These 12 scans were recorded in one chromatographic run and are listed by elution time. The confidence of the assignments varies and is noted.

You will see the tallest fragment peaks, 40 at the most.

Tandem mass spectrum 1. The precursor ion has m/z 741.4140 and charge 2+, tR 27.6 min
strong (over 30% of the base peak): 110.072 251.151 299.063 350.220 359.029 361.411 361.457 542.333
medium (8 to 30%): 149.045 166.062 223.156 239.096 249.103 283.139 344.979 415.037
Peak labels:
- H immonium, 110.072
- a2, 223.156
- b2, 251.151
- internal PAN, 283.139
- b3, 350.220
- y5, 542.333
Peptide: IHVFAEKDPANIK
Posterior probability: 0.90
Calculated mass: 1480.8038 Da
Taxon: Dictyostelium discoideum

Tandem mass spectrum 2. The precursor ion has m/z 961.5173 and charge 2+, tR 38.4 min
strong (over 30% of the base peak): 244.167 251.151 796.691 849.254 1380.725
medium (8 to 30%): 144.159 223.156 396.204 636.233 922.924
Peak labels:
- a2, 223.156
- y2, 244.167
- b2, 251.151
- b3-H2O, 396.204
- y12, 1380.725
Peptide: HLYKPSQTLYFSNVPK
Posterior probability: 0.60

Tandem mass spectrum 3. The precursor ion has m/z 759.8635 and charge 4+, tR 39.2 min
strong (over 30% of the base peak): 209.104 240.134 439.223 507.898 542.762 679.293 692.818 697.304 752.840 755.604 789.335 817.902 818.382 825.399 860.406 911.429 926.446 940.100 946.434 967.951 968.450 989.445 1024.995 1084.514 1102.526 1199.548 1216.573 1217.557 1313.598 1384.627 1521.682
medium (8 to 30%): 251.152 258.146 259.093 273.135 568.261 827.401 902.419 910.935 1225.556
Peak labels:
- internal HA, 209.104
- internal LH, 251.152
- y2-H2O, 258.146
- internal EE, 259.093
- y3, 439.223
- y13^3, 507.898
- y9^2, 542.762
- y4, 568.261
- y5-H2O, 679.293
- y12^2, 692.818
- y5, 697.304
- y13-NH3^2, 752.840
- precursor-NH3^4, 755.604
- b14-NH3^2, 818.382
- y6, 825.399
- y15-NH3^2, 902.419
- y15^2, 910.935
- y15^2 M+1, 911.429
- y7, 926.446
- y16^2, 967.951
- b17-NH3^2, 968.450
- b9, 989.445
- y9, 1084.514
- b10, 1102.526
- y10, 1199.548
- b11, 1216.573
- y21^2, 1225.556
- y11, 1313.598
- y12, 1384.627
- y13, 1521.682
Peptide: TVEEKSDEAINWLHANDSATKEEYEK
Posterior probability: 0.99
Calculated mass: 3035.3996 Da
Taxon: Dictyostelium discoideum

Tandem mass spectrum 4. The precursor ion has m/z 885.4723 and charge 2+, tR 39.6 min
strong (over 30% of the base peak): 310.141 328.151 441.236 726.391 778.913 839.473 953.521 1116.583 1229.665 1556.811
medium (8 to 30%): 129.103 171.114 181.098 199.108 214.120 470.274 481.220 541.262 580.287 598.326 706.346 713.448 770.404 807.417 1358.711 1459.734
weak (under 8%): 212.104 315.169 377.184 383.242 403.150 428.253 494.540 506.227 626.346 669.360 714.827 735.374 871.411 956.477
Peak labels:
- y1-H2O, 129.103
- internal LG, 171.114
- internal PT-H2O, 181.098
- internal PT, 199.108
- internal NP, 212.104
- b2, 214.120
- internal PTE-H2O, 310.141
- internal PTE, 328.151
- y3, 383.242
- internal PTEI, 441.236
- y4, 470.274
- b5, 541.262
- y5, 598.326
- y7, 726.391
- y14-NH3^2, 770.404
- y14^2, 778.913
- y8, 839.473
- y9, 953.521
- y10, 1116.583
- y11, 1229.665
- y12, 1358.711
- y14, 1556.811
Peptide: VNPTEIYNLGAQSHVK
Posterior probability: 0.99
Calculated mass: 1768.9108 Da
Taxon: Dictyostelium discoideum

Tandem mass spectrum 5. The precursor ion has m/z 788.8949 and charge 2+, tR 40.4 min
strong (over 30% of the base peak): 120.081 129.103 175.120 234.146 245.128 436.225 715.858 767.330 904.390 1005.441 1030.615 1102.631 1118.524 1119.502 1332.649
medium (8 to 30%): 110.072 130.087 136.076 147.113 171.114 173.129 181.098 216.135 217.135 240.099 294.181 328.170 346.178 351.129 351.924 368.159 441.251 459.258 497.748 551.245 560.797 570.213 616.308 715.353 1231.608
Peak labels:
- H immonium, 110.072
- F immonium, 120.081
- y1-H2O, 129.103
- y1-NH3, 130.087
- y1, 147.113
- y2-H2O, 216.135
- a2, 217.135
- y2, 234.146
- b2, 245.128
- b3-H2O, 328.170
- b3, 346.178
- y4, 436.225
- b4-H2O, 441.251
- b4, 459.258
- y5, 551.245
- y11^2, 616.308
- y13^2, 715.353
- y7, 767.330
- y8, 904.390
- y9, 1005.441
- y10, 1118.524
- y11, 1231.608
- y12, 1332.649
Peptide: FPTLLTHSEDMASK
Posterior probability: 0.99
Calculated mass: 1575.7603 Da
Taxon: Dictyostelium discoideum

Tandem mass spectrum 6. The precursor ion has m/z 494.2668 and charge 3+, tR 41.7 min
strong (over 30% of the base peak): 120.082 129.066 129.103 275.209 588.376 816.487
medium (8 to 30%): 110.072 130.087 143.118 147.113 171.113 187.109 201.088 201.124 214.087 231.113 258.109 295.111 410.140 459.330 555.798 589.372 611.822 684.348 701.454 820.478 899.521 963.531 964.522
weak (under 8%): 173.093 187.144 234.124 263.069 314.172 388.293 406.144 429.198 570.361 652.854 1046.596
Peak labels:
- F immonium, 120.082
- internal GA, 129.066
- y1-H2O, 129.103
- y1-NH3, 130.087
- a2, 143.118
- y1, 147.113
- b2, 171.113
- internal AE-CO, 173.093
- internal AE, 201.088
- internal GAE, 258.109
- internal M[Oxidation]D, 263.069
- y2, 275.209
- internal FM[Oxidation], 295.111
- internal IEA, 314.172
- y3, 388.293
- internal FM[Oxidation]D, 410.140
- internal DIEA, 429.198
- y4, 459.330
- y9^2, 555.798
- y5-H2O, 570.361
- y5, 588.376
- y12^2, 684.348
- y6, 701.454
- y7, 816.487
- y8-CH4SO, 899.521
- y8, 963.531
- y9-CH4SO, 1046.596
Peptide: IGAEFM[Oxidation]DIEALKK
Posterior probability: 0.99
Calculated mass: 1479.7643 Da
Taxon: Dictyostelium discoideum

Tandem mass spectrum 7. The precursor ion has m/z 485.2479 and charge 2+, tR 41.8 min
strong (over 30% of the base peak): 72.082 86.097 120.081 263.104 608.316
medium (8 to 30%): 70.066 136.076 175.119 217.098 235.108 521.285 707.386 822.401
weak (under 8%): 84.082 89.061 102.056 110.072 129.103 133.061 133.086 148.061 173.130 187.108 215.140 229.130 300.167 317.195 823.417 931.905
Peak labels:
- V immonium, 72.082
- F immonium, 120.081
- y1, 175.119
- internal VS, 187.108
- y2-NH3, 229.130
- a2, 235.108
- b2, 263.104
- y3-NH3, 300.167
- y3, 317.195
- y5, 521.285
- y6, 608.316
- y7, 707.386
Peptide: FDVSGFAAR
Posterior probability: 0.99
Calculated mass: 968.4716 Da
Taxon: Dictyostelium discoideum

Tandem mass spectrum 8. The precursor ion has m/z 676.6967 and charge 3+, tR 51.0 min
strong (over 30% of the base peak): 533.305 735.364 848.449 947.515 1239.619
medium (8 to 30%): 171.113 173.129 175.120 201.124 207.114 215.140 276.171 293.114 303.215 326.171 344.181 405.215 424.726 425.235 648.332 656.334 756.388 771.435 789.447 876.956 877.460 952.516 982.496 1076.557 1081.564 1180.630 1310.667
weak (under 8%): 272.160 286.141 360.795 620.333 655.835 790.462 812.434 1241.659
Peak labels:
- internal VA, 171.113
- internal TV-CO, 173.129
- y1, 175.120
- internal TV, 201.124
- internal LT, 215.140
- internal TVA, 272.160
- b2, 276.171
- internal YE, 293.114
- y2, 303.215
- internal ELT-H2O, 326.171
- internal ELT, 344.181
- b3, 405.215
- y7^2, 424.726
- y4, 533.305
- y5, 648.332
- y11^2, 655.835
- y6, 735.364
- b7-H2O, 771.435
- b7, 789.447
- y14^2, 812.434
- y7, 848.449
- y15^2, 876.956
- y15^2 M+1, 877.460
- y8, 947.515
- b8, 952.516
- y9, 1076.557
- b9, 1081.564
- b10, 1180.630
- y10, 1239.619
- y11, 1310.667
Peptide: FKELTVAYEVLSDTEKR
Posterior probability: 0.99
Calculated mass: 2027.0575 Da
Taxon: Dictyostelium discoideum

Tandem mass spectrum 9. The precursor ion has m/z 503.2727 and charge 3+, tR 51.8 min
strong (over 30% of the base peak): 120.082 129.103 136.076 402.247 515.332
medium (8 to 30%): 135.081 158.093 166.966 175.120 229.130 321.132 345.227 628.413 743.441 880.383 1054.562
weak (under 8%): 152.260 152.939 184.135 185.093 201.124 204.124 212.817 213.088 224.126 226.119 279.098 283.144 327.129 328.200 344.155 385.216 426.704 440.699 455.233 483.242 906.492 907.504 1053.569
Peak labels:
- F immonium, 120.082
- Y immonium, 136.076
- y1-NH3, 158.093
- y1, 175.120
- a2, 185.093
- b2, 213.088
- y2-NH3, 229.130
- internal YD, 279.098
- b3, 327.129
- y3-NH3, 328.200
- y3, 345.227
- y4-NH3, 385.216
- y4, 402.247
- b7^2, 440.699
- b4, 455.233
- y5, 515.332
- y6, 628.413
- y7, 743.441
- b7, 880.383
- y8, 906.492
- y9, 1053.569
Peptide: PDNKFYDILGVAR
Posterior probability: 0.99
Calculated mass: 1506.7831 Da
Taxon: Dictyostelium discoideum

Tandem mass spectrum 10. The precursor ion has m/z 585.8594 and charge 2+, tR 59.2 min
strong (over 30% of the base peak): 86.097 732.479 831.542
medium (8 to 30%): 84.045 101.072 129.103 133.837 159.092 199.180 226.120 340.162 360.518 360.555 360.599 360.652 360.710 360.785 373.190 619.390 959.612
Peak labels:
- Q-NH3 immonium, 84.045
- L/I immonium, 86.097
- Q immonium, 101.072
- internal PQ, 226.120
- b3, 340.162
- y5, 619.390
- y6, 732.479
- y7, 831.542
- y8, 959.612
Peptide: NPQVIFAILR
Posterior probability: 0.90
Calculated mass: 1169.6921 Da
Taxon: Dictyostelium discoideum

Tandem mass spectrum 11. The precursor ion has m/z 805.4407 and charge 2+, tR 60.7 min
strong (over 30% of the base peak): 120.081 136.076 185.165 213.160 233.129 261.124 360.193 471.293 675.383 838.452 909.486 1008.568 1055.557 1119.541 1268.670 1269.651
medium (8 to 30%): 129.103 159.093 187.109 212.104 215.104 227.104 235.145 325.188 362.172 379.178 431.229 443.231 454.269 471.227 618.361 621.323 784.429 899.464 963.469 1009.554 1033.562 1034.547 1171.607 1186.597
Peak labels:
- F immonium, 120.081
- y1-H2O, 129.103
- Y immonium, 136.076
- a2, 185.165
- internal PN, 212.104
- b2, 213.160
- internal EP, 227.104
- internal PY-CO, 233.129
- internal PY, 261.124
- internal PNL, 325.188
- internal PYV, 360.193
- internal PYVA, 431.229
- y4-NH3, 454.269
- y4, 471.293
- y5, 618.361
- y6, 675.383
- y7, 838.452
- y8, 909.486
- y10, 1171.607
- y11, 1268.670
Peptide: LVEPYVAYGFPNLK
Posterior probability: 0.99
Calculated mass: 1608.8552 Da
Taxon: Dictyostelium discoideum

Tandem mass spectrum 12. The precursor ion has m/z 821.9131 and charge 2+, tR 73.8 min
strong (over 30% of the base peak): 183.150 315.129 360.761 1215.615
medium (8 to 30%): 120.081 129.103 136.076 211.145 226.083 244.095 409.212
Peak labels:
- internal LP-CO, 183.150
- internal LP, 211.145
- b2-H2O, 226.083
- b2, 244.095
- b3, 315.129
- y10, 1215.615
Peptide: [Acetyl]-SNALPLDEWVETAR
Posterior probability: 0.60

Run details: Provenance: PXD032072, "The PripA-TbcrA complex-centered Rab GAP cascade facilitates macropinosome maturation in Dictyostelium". This one is from Dictyostelium discoideum. The study identifies the PripA-TbcrA complex acting as a Rab GAP cascade during macropinosome maturation in Dictyostelium. Proteins bound to PripA-GFP were pulled down with anti-GFP beads, separated by SDS-PAGE, and each lane was cut into three slices for LC-MS/MS. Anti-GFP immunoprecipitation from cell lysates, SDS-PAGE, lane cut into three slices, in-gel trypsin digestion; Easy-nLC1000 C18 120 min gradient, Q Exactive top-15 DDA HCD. Digested with trypsin. Instrument: Q Exactive (fragmentation by HCD).